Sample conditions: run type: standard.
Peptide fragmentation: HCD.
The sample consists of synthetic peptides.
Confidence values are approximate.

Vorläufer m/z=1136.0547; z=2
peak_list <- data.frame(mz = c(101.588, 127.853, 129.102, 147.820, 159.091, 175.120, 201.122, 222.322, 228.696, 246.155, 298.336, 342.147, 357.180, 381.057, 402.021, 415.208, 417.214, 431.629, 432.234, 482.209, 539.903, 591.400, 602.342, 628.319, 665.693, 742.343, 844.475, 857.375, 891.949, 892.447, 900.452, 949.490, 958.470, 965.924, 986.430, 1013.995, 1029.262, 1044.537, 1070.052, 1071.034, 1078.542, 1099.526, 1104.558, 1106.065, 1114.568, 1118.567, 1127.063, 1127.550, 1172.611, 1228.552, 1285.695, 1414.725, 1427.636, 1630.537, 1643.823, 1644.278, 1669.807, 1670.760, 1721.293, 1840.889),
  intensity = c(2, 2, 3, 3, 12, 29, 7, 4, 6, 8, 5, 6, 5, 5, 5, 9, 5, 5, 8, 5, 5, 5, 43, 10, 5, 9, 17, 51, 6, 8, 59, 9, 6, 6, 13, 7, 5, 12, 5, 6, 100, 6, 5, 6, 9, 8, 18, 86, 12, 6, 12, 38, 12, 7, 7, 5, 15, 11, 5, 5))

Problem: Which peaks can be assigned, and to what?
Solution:
159.091	imm. W
175.120	y(1)
201.122	a(2)
246.155	y(2)
357.180	b(3)
415.208	y(3)-NH3
432.234	y(3)
602.342	y(5)
742.343	b(6)
844.475	y(7)
857.375	b(7)
891.949	y(15)-NH3 2+
892.447	y(15)-NH3 2+ isotope
900.452	y(15) 2+
986.430	b(8)
1044.537	y(9)
1078.542	y(18) 2+
1127.063	precursor-H2O 2+
1127.550	precursor-NH3 2+
1172.611	y(10)
1285.695	y(11)
1414.725	y(12)
1427.636	b(12)
1643.823	y(14)

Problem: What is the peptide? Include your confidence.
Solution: DLQDRNDELQAELEGLWAR, 0.99